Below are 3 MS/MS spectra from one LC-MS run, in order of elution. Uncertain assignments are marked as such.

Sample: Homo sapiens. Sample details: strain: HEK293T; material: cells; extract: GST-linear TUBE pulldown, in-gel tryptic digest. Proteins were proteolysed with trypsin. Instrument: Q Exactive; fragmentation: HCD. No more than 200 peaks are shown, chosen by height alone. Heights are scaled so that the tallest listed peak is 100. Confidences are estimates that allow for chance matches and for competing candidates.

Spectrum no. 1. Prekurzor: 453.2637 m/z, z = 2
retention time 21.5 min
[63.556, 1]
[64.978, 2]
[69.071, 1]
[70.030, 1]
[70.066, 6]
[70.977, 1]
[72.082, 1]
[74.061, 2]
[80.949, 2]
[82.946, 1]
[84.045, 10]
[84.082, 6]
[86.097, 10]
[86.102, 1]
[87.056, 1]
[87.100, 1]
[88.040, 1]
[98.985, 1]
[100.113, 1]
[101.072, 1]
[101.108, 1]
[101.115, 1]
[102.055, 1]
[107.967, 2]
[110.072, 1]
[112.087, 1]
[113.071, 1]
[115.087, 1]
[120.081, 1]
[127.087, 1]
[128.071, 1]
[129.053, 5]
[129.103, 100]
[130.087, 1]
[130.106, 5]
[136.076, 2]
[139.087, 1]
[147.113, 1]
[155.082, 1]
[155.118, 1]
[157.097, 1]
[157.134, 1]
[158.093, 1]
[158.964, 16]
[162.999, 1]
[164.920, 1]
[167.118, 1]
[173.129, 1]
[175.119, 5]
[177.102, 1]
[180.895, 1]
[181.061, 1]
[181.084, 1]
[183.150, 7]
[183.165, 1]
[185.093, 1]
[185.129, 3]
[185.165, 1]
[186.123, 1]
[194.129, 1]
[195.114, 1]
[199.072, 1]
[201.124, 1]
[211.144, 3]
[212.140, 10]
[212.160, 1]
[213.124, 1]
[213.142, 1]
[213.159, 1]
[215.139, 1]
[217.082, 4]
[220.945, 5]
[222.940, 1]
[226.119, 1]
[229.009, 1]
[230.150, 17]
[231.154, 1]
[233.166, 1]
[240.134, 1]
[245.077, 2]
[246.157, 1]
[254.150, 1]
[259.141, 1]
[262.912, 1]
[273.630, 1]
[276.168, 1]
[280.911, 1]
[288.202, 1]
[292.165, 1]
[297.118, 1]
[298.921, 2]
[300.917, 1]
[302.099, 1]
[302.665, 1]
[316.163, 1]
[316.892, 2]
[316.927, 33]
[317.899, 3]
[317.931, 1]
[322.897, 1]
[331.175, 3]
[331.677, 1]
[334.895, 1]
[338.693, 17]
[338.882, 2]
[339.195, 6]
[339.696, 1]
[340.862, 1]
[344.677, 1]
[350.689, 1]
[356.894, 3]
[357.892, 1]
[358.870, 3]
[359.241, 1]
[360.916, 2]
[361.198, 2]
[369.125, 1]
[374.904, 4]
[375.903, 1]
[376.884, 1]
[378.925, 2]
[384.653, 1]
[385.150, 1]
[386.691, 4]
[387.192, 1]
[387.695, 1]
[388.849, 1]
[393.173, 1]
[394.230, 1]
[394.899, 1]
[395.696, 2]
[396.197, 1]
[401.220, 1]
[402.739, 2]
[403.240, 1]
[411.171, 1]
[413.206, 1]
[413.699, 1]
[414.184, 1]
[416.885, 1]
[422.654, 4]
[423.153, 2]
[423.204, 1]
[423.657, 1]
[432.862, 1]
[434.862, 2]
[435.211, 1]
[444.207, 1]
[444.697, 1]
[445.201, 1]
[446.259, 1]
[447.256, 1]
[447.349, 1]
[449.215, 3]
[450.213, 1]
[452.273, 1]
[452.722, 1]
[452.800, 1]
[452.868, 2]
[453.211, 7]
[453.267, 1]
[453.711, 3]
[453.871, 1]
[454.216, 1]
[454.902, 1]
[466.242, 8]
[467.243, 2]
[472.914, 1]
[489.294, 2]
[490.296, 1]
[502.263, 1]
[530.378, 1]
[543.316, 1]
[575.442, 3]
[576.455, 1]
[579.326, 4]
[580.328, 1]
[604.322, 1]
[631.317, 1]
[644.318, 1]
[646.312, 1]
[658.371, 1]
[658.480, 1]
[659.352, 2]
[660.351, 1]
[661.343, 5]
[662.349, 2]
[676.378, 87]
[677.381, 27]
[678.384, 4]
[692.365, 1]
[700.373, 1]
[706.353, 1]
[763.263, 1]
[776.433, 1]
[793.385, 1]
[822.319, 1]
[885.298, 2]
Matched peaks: y1 +R (175.119); y2 +T (276.168); y3 +W(+3.99) (466.242); y4 +I (579.326); y5 +P (676.378); y5²⁺ (338.693); y6²⁺ +K (402.739); b2 +TK (230.150); y1-NH3 (158.093); y2-NH3 (259.141); y3-NH3 (449.215); y5-H2O (658.371); y5-NH3 (659.352); y6-NH3²⁺ (394.230); b2-H2O (212.140); b2-NH3 (213.124); a1 (74.061); precursor²⁺ (453.267); internal PIW(+3.99) (401.220); internal PIW(+3.99)T (502.263); immonium P (70.066); immonium K-NH3 (84.082); immonium L/I (86.097); immonium K (101.108); immonium R-NH3 (112.087); immonium L/I+i (87.100); b2-H2O+i (213.142); b2+i (231.154); y5²⁺+i (339.195); y5²⁺+2i (339.696); y6²⁺+i (403.240); y3+i (467.243); y4+i (580.328); y5-NH3+i (660.351); y5+i (677.381); y5+2i (678.384)
Ranked matches: {"TKPIW(+3.99)TR": "90%"}
Calculated mass: 904.5131 Da
Matched intensity: 41%

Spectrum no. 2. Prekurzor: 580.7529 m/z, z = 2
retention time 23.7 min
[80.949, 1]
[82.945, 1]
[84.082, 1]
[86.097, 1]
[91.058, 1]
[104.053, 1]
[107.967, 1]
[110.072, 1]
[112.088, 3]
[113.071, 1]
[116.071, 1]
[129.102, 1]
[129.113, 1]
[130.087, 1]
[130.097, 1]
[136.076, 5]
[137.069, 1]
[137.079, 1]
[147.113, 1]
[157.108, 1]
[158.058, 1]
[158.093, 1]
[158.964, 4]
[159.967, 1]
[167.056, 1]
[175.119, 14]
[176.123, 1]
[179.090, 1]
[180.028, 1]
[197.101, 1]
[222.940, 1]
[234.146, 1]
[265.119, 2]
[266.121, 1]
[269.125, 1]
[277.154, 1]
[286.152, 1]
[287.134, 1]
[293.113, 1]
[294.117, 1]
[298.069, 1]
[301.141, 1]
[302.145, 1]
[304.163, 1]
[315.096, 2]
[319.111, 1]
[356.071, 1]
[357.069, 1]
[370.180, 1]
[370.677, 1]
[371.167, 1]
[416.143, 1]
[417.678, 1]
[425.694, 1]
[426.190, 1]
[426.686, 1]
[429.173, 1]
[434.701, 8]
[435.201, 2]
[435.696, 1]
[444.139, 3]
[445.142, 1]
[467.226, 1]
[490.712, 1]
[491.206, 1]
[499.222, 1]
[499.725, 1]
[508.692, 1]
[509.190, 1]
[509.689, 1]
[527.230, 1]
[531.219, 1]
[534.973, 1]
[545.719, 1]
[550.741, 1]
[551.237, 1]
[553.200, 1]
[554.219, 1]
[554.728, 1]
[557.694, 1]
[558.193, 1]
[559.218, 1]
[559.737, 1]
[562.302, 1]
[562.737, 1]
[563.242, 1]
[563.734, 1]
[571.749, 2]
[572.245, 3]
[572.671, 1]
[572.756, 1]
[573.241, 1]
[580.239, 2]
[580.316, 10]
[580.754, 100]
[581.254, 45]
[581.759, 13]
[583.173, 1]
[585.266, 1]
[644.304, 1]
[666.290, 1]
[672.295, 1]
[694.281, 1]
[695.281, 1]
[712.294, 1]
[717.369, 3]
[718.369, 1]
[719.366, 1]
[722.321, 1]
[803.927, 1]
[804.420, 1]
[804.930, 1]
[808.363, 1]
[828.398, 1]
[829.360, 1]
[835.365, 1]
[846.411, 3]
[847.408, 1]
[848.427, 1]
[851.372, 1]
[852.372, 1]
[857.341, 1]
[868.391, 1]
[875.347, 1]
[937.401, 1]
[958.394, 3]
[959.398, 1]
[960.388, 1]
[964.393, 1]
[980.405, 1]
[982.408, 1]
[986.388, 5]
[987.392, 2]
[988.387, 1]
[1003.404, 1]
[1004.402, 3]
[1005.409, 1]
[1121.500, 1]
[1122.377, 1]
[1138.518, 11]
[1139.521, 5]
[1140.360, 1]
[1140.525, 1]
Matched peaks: y1 +R (175.119); y2 +E (304.163); y3 +Y (467.226); y5 +HL (717.369); y6 +E (846.411); y7²⁺ +E(+21.98) (499.222); b2 +YE(+21.98) (315.096); b3 +E (444.139); b5 +HL (694.281); b6 +Y (857.341); b6²⁺ (429.173); b7 +E (986.388); y1-H2O (157.108); y1-NH3 (158.093); y2-H2O (286.152); y2-NH3 (287.134); y4-H2O (562.302); y6-H2O (828.398); y7-NH3 (980.405); y7-NH3²⁺ (490.712); a3 (416.143); a5 (666.290); a7 (958.394); precursor-H2O²⁺ (571.749); precursor-NH3²⁺ (572.245); precursor²⁺ (580.754); internal YE-CO (265.119); internal LY (277.154); internal YE (293.113); internal E(+21.98)EHL (531.219); immonium L/I (86.097); immonium H (110.072); immonium R-NH3 (112.088); immonium R (129.113); immonium Y (136.076); immonium Y+i (137.079); y1+i (176.123); internal YE-CO+i (266.121); internal YE+i (294.117); b3+i (445.142); y7²⁺+i (499.725); precursor²⁺+i (581.254); precursor²⁺+2i (581.759); b5+i (695.281); y5+i (718.369); y5+2i (719.366); y6+i (847.408); a7+i (959.398); b7+i (987.392); b7+2i (988.387)
Ranked matches: {"YEEHLYER, carrying a sodium ion in place of a proton (+21.982 Da) at an undetermined site": "90%"}

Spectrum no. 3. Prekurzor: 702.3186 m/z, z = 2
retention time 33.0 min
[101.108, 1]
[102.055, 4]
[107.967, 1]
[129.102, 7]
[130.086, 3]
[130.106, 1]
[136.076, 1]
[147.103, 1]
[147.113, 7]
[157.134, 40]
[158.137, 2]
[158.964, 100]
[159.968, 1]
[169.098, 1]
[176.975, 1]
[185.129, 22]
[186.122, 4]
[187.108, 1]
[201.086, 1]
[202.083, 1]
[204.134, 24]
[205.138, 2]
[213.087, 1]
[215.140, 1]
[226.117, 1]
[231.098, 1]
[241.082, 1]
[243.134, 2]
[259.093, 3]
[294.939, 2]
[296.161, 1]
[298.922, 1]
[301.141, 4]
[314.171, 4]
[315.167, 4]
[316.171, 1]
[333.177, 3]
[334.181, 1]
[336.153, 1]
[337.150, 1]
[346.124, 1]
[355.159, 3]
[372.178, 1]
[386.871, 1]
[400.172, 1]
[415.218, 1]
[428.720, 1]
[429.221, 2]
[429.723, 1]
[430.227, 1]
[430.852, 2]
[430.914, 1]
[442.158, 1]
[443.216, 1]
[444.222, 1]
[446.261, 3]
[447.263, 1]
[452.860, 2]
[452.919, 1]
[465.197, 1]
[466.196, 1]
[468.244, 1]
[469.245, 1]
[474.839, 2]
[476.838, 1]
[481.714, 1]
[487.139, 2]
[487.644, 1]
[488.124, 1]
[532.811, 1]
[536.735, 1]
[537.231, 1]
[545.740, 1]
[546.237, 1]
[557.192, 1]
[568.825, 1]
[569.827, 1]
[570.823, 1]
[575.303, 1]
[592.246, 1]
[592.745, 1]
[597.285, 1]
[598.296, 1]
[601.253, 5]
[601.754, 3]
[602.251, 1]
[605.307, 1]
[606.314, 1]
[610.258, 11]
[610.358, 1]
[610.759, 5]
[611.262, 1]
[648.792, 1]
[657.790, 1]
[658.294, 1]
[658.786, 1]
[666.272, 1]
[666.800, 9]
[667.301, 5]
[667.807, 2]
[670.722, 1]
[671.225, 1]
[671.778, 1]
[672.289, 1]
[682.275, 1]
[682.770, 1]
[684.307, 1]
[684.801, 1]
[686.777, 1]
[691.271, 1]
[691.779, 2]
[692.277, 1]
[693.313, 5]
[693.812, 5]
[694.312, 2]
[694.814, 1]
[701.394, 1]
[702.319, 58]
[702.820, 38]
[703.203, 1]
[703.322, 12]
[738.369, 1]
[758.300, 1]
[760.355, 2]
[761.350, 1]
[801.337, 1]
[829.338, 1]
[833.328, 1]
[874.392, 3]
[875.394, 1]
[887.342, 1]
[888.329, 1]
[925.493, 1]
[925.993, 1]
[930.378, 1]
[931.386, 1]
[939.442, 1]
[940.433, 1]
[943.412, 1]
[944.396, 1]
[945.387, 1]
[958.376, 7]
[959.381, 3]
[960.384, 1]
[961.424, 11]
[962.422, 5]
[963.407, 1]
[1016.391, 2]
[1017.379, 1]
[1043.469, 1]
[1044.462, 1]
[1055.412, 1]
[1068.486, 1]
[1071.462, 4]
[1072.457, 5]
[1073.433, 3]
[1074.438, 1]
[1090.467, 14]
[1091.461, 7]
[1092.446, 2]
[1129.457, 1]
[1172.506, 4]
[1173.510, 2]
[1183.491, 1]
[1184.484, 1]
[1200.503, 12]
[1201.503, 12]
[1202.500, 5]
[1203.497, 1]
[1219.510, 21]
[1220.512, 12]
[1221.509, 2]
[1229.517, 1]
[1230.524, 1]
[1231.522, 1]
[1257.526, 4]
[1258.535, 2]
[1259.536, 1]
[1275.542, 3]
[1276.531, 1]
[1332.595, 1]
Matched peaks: none made
Ranked matches: unidentified